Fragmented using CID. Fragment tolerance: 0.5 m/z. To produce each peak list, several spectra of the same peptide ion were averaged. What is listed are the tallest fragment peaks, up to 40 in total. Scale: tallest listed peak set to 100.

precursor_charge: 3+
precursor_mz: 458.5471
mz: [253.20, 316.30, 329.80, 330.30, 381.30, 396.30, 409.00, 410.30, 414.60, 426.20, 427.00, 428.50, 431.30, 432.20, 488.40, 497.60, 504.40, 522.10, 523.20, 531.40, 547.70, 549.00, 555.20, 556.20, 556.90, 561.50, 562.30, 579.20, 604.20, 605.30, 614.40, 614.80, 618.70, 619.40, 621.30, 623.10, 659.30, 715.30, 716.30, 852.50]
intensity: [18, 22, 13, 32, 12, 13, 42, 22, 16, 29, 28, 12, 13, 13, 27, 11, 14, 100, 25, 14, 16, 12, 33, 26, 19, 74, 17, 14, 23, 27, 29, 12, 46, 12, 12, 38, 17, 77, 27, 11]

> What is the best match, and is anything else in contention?
HDGVLHC(+57.02)SSFSK
Probability: 99%
Next best: n/a

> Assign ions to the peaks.
381.30 is y3 | 555.20 is y5 | 715.30 is y6 | 852.50 is y7 | 561.50 is y10^2 | 618.70 is y11^2 | 253.20 is b2 | 409.00 is b4 | 522.10 is b5 | 659.30 is b6 | 330.30 is b6^2 | 410.30 is b7^2 | 497.60 is b9^2 | 614.40 is b11^2 | 488.40 is b9-18^2 | 605.30 is b11-18^2 | 523.20 is b5 M+1 | 716.30 is y6 M+1